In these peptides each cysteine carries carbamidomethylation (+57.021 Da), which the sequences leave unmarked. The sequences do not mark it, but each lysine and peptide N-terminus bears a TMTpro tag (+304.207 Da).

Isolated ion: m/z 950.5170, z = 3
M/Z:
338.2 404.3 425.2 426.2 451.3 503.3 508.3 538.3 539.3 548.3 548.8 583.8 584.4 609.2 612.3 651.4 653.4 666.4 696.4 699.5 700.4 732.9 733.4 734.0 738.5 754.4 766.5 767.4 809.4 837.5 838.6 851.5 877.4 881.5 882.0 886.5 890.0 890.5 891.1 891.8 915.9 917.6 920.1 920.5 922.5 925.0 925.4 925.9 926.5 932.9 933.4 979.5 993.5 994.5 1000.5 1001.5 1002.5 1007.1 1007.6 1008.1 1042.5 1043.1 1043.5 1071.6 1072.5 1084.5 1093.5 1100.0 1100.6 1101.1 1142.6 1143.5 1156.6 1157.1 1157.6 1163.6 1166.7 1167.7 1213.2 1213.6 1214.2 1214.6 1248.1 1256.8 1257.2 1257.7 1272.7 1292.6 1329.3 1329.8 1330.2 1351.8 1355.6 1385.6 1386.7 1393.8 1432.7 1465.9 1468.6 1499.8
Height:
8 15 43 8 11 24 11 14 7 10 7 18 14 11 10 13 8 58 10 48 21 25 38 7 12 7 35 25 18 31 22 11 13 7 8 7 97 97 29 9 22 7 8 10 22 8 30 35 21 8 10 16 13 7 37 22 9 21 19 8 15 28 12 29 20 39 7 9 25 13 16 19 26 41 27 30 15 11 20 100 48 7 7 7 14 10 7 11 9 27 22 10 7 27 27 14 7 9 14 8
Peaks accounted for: y2 +YR at 338.2 | y3 +S at 425.2 | y4 +L at 538.3 | y5 +L at 651.4 | y6 +D at 766.5 | y7 +A at 837.5 | y8 +Y at 1000.5 | y9 +A at 1071.6 | y10 +A at 1142.6 | y12 +DQ at 1385.6 | b1 +V at 404.3 | b2 +V at 503.3 | b4 +PV at 699.5 | b9 at 1166.7 | b11 +GQ at 1351.8 | b12^2 +I at 733.4 | b15^2 +DQA at 890.5 | b16^2 +A at 925.9 | b17^2 +Y at 1007.1 | b19^2 +AD at 1100.0 | b20^2 +L at 1157.1 | b21^2 +L at 1213.6 | b22^2 +S at 1257.2 | b23-H2O^2 at 1329.3 | y3 isotope at 426.2 | b4 isotope at 700.4 | y7 isotope at 838.6 | y8 isotope at 1001.5 | y9 isotope at 1072.5 | b9 isotope at 1167.7 | y12 isotope at 1386.7
Proposed sequence: VVPVPLDAAGQIDQAAYADLLSYR (99%)
PTMs: only the fixed ones
Formula: C123[13C]7H206N30[15N]2O39
Calculated mass: 2848.5295 Da
Explained intensity: 43%
Cleavages seen: 15 of 23
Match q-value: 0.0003
Protein: cysteine desulfurase (KY5_2745, A0A291Q8G7)
Residues: 175-198
Measured neutral mass: 2848.529 Da

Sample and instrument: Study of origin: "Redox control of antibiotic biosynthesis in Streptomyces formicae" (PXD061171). Sample organism: Streptomyces formicae. Conditions of this sample: material: whole-cell biomass; medium: SFM agar; time: 5 days growth. The proteins had been digested by trypsin. Precursors were fragmented using CID; instrument: Orbitrap Eclipse. Low-resolution MS/MS; allow 0.5 m/z on fragment masses.